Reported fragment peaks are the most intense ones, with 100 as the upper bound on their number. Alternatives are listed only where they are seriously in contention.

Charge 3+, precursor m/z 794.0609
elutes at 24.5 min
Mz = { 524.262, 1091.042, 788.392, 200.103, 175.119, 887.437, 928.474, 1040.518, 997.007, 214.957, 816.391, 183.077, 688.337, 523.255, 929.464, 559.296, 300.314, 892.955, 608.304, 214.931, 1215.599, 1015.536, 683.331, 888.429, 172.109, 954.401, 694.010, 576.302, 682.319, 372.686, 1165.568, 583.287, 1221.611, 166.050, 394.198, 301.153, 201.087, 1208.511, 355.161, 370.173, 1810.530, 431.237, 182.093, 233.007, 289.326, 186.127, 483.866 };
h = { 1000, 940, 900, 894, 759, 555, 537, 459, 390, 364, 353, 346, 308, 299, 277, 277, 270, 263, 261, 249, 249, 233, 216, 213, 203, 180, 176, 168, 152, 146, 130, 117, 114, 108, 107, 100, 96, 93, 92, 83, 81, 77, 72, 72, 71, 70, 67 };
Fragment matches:
175.119	y1 +R
431.237	y3 +QQ
559.296	y4 +Q
688.337	y5 +E
816.391	y6 +Q
887.437	y7 +A
1015.536	y8 +K
1215.599	y10 +AE
608.304	y10 2+
892.955	y15 2+
928.474	y16 2+ +A
997.007	y17 2+ +H
1040.518	y18 2+ +S
1091.042	y19 2+ +T
200.103	b2 +AQ
301.153	b3 +T
1165.568	b11
583.287	b11 2+
683.331	b13 2+ +AE
182.093	b2-H2O
183.077	b2-NH3
370.173	b4-H2O
172.109	a2
788.392	p-NH3 3+
201.087	AE internal
Candidate: AQTSHANLRADAEKAQEQQQR
Probability: 0.99
Next best: none in contention
Mods: none | Elemental formula: C95H158N36O36 | Precursor mass error: -1.3 ppm | Explained intensity: 67% | Cleavages seen: 13 of 20 | Measured neutral mass: 2379.161 Da | Residues whose order the peaks leave open: A1-Q2, N7-D11, A12-E13

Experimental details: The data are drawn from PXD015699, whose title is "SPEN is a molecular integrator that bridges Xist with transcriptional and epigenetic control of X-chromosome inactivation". Species: Mus musculus. Sample details: material: nuclear extract; extract: GFP-trap immunoprecipitate. Digest: trypsin. Setup: Q Exactive HF-X, HCD.